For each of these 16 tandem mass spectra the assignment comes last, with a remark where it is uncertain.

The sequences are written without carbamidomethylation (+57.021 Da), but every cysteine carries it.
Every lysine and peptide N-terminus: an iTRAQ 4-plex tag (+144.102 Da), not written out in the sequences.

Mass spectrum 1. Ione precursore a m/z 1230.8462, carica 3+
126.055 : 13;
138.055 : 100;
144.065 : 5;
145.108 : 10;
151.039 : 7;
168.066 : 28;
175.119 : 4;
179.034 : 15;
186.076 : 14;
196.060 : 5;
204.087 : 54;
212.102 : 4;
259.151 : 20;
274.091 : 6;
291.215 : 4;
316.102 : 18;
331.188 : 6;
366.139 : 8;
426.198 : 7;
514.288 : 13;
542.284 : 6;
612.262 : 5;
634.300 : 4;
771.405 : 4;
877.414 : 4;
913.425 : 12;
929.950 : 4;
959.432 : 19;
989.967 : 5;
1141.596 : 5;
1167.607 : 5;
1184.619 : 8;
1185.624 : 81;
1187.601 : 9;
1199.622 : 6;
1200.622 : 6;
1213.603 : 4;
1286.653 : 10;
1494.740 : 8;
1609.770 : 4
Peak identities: none
Peptide call: no reliable match

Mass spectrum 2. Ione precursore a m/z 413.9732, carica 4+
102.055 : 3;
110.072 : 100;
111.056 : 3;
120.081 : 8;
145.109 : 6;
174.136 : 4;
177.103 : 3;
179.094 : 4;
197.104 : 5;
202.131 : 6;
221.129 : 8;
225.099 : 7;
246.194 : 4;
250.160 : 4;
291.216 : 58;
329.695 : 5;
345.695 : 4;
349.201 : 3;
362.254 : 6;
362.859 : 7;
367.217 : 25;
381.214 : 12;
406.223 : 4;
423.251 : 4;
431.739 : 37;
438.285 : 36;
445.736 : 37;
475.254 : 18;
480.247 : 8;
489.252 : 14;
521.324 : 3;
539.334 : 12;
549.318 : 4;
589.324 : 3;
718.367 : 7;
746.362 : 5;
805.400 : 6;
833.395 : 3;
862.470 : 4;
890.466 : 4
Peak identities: none
Peptide call: none found

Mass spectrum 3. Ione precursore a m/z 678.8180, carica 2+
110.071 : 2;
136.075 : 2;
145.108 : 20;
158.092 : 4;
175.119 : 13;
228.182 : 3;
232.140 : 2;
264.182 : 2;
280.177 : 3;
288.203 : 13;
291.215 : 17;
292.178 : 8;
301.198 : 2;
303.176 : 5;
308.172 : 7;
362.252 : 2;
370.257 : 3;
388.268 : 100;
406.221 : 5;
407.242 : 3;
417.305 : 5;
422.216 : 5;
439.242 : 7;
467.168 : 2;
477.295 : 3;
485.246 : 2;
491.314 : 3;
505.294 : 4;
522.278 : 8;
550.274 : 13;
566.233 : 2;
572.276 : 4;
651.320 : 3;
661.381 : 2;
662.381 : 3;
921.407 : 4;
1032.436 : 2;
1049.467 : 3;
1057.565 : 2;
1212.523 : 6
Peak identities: none
Peptide call: unknown

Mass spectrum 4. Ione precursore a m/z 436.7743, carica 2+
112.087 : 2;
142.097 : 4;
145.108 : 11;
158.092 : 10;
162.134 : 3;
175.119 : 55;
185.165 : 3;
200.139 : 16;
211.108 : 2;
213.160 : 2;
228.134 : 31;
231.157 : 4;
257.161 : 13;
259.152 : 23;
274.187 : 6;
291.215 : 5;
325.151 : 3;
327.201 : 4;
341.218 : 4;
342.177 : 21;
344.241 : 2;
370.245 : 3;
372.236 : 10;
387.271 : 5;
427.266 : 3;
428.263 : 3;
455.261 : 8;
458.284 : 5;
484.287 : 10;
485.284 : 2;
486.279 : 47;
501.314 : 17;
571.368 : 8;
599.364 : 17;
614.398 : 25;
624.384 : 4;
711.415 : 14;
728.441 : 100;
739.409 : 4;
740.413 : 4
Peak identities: none
Peptide call: none found

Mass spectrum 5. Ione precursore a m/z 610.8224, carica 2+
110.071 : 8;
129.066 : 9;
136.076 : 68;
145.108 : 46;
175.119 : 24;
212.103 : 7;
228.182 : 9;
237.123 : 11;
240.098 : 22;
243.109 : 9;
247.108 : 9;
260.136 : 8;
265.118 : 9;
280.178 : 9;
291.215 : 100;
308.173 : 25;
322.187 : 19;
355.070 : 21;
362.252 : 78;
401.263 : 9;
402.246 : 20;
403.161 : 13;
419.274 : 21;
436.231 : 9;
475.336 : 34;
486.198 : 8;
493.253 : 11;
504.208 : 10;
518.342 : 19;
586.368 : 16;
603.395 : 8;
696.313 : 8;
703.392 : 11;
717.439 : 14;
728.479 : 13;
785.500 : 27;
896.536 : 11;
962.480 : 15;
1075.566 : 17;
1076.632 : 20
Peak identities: none
Peptide call: no reliable match

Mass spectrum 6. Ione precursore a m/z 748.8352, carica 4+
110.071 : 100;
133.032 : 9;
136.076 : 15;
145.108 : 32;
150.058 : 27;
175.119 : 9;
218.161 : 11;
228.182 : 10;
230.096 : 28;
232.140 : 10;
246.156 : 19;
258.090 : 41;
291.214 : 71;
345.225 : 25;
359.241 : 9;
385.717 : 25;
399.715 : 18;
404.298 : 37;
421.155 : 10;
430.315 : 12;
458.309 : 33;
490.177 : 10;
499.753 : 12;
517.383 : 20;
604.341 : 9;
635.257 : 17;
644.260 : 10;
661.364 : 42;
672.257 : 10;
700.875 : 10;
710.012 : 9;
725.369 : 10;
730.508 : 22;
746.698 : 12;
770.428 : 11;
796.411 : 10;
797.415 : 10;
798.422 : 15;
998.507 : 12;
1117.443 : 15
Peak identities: none
Peptide call: no peptide assigned

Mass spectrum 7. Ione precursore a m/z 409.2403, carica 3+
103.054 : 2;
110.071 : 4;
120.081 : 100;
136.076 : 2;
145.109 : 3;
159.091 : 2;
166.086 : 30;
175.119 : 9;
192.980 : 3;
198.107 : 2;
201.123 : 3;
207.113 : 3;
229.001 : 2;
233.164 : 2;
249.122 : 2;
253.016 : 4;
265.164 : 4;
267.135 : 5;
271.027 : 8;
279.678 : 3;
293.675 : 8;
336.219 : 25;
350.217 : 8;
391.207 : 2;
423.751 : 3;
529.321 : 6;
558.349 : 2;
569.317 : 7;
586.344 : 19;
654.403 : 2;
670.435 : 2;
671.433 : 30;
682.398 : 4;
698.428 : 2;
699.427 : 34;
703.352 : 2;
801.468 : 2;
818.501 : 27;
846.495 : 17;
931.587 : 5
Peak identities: none
Peptide call: no peptide assigned

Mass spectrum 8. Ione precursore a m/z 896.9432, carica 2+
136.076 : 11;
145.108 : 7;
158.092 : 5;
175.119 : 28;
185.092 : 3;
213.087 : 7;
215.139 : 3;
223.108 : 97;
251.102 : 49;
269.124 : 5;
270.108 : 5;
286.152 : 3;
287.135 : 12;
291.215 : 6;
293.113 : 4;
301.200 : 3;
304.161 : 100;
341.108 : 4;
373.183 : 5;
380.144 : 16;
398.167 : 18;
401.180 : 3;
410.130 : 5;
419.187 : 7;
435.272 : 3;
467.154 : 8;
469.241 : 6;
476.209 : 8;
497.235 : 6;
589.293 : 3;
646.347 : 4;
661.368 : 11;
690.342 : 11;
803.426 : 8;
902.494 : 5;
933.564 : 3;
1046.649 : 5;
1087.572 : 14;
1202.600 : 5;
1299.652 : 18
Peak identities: none
Peptide call: unassigned

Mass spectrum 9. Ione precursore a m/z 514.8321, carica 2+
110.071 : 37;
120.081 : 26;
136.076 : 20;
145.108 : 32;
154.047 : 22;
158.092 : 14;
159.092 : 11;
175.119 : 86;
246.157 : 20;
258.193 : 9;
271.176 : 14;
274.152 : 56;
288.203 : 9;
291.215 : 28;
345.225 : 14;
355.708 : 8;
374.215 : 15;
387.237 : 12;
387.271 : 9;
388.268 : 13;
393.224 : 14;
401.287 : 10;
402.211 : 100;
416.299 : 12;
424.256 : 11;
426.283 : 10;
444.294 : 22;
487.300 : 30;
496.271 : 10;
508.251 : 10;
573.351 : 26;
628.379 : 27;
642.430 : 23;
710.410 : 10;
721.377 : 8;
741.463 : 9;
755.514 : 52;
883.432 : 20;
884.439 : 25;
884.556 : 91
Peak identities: 175.12 = y1 +R, 288.20 = y2 +L, 401.29 = y3 +L, 642.43 = y5 +QI, 755.51 = y6 +I, 274.15 = b1 +E, 387.24 = b2 +I, 628.38 = b4 +QI, 741.46 = b5 +L, 158.09 = y1-17, 271.18 = y2-17, 246.16 = a1, 487.30 = a3, 145.11 = cleaved tag
Peptide call: EIQILLR (0.65)

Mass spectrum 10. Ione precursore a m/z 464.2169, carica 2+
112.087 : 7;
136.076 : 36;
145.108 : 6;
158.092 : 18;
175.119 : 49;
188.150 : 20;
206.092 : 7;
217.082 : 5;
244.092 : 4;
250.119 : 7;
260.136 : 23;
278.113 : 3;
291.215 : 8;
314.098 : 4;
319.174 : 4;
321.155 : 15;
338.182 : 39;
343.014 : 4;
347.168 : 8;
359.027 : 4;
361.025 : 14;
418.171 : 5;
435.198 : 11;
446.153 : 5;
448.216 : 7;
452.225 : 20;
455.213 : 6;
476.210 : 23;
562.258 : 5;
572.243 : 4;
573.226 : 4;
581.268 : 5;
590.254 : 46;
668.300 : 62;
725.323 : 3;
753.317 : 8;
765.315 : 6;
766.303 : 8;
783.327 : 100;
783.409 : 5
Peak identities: none
Peptide call: unassigned

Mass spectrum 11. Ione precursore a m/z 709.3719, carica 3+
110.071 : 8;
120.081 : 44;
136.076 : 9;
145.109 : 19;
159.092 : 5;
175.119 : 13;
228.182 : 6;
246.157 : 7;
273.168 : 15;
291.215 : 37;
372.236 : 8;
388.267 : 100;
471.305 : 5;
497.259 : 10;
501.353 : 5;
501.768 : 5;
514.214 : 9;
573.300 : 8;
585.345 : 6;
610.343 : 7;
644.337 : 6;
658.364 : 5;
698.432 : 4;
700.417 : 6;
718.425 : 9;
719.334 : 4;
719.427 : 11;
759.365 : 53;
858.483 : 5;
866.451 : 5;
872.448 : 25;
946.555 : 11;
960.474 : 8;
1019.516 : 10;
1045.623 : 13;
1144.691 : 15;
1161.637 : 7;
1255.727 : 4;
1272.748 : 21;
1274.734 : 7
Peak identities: none
Peptide call: unassigned

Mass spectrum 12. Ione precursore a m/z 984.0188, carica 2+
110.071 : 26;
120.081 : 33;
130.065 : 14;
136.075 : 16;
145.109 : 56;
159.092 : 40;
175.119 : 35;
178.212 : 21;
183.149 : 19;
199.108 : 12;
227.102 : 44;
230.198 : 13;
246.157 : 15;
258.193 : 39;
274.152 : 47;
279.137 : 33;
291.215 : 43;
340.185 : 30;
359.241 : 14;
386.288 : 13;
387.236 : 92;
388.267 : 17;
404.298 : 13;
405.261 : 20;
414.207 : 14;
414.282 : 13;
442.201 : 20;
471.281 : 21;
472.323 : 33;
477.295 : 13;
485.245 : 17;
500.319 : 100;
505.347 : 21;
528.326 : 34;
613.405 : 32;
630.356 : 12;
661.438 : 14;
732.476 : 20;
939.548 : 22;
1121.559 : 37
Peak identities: none
Peptide call: no peptide assigned

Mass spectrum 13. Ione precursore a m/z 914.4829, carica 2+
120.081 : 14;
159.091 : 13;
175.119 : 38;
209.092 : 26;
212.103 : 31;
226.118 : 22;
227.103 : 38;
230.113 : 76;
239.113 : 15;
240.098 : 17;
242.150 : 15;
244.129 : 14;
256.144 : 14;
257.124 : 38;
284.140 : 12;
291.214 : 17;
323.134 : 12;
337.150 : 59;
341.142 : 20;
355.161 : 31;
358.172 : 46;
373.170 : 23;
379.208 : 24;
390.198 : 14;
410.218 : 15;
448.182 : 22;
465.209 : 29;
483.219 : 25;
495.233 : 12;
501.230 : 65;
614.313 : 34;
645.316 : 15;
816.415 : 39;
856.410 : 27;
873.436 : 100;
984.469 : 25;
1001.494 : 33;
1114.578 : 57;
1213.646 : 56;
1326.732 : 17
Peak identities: none
Peptide call: no peptide assigned

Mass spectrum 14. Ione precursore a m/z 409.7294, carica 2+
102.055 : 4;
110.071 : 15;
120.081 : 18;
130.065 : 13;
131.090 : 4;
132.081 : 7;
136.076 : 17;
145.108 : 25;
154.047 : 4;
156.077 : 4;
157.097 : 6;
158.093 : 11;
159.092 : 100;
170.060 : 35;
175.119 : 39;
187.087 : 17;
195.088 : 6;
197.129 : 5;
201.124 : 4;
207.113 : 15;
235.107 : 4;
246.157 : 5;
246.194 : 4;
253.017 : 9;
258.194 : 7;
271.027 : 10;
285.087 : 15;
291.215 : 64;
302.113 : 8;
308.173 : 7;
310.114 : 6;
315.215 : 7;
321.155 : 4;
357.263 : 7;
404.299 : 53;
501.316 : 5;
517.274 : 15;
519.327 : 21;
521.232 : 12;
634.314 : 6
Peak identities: none
Peptide call: unidentified

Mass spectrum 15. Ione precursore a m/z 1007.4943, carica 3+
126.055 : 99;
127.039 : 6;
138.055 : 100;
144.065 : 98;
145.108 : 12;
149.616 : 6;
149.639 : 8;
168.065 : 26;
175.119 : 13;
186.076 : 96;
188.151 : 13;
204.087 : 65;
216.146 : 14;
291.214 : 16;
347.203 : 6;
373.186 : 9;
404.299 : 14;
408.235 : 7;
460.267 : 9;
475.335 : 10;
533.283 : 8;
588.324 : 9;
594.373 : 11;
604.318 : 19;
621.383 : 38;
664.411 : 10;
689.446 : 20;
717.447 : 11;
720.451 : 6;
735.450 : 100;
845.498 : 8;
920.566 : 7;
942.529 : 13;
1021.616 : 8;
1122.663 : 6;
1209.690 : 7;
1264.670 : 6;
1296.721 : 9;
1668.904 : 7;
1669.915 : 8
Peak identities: none
Peptide call: none found

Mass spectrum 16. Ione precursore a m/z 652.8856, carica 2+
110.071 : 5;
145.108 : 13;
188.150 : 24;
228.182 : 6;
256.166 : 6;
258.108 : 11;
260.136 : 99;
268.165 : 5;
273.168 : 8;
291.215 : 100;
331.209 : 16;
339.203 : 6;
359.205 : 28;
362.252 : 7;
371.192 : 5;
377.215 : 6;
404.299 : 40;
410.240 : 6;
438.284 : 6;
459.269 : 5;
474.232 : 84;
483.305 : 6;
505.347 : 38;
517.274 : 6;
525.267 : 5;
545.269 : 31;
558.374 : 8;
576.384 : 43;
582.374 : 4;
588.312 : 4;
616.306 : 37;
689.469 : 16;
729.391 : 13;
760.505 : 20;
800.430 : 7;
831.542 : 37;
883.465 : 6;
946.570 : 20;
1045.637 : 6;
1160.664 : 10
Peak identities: none
Peptide call: unknown

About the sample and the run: The sample comes from Mus musculus. The sample: material: sperm; itraq mix: Cmtm4 knockout and wild type. Digestion: trypsin. The mass spectrometer used for acquisition was Q Exactive.